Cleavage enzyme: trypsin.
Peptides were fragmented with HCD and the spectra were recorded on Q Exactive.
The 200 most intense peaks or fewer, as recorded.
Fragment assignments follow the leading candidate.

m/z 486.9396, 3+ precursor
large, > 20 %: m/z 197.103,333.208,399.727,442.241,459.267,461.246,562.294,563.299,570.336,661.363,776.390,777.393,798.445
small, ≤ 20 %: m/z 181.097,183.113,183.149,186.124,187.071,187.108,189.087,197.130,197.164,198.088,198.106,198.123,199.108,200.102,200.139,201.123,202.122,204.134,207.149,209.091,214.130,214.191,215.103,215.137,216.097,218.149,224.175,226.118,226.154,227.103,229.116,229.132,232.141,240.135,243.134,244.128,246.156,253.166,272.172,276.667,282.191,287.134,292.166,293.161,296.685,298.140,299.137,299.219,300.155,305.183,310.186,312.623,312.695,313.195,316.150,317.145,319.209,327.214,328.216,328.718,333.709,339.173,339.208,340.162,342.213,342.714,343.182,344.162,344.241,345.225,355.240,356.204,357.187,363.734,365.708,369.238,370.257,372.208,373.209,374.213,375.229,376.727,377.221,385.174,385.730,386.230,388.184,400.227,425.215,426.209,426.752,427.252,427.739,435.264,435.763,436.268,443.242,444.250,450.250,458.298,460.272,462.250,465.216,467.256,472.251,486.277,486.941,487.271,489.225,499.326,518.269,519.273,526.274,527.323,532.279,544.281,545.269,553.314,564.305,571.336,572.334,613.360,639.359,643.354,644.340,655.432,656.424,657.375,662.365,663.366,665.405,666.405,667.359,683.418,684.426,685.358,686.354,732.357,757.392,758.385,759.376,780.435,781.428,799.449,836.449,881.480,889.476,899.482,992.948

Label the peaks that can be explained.
562.294 y5 | 442.241 b4 | 461.246 y4 | 570.336 b5 | 776.390 y7 | 661.363 y6 | 333.208 b6-H2O 2+ | 399.727 b7 2+ | 798.445 b7 | 777.393 y7 iso1 | 563.299 y5 iso1 | 197.103 b2-NH3 | 571.336 b5 iso1 | 443.242 b4 iso1 | 187.108 int. DV-CO | 342.213 b6 2+ | 662.365 y6 iso1 | 333.709 b6-H2O 2+ iso1 | 214.130 b2 | 374.213 y3 | 799.449 b7 iso1 | 462.250 y4 iso1 | 683.418 b6 | 216.097 int. SQ | 400.227 b7 2+ iso1 | 246.156 y2 | 889.476 y8 | 780.435 b7-H2O | 758.385 y7-H2O | 327.214 b3 | 317.145 int. TSQ | 201.123 int. VT | 299.219 a3 | 544.281 y5-H2O | 545.269 y5-NH3 | 357.187 y3-NH3 | 665.405 b6-H2O | 572.334 b5 iso2 | 643.354 y6-H2O | 298.140 int. DVT-H2O | 299.137 int. TSQ-H2O | 287.134 int. SQA | 425.215 b4-NH3 | 244.128 int. DK | 342.714 b6 2+ iso1 | 684.426 b6 iso1 | 487.271 precursor 3+ iso1 | 663.366 y6 iso2 | 183.113 int. VT-H2O | 564.305 y5 iso2 | 553.314 b5-NH3 | 215.103 int. DV | 644.340 y6-NH3 | 229.116 int. ID | 388.184 int. TSQA | 486.941 precursor 3+ | 229.132 y2-NH3 | 276.667 b5-H2O 2+ | 666.405 b6-H2O iso1 | 356.204 y3-H2O | 310.186 b3-NH3 | 316.150 int. DVT | 200.102 int. QA | 189.087 int. TS | 198.088 int. SQ-H2O

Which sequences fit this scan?
GRIDKLDVTSQAR
P(correct): 99%
Competing matches: none in contention

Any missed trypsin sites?
The count is 2, after R2 and K5.

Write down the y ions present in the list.
y2, y3, y4, y5, y6, y7 and y8.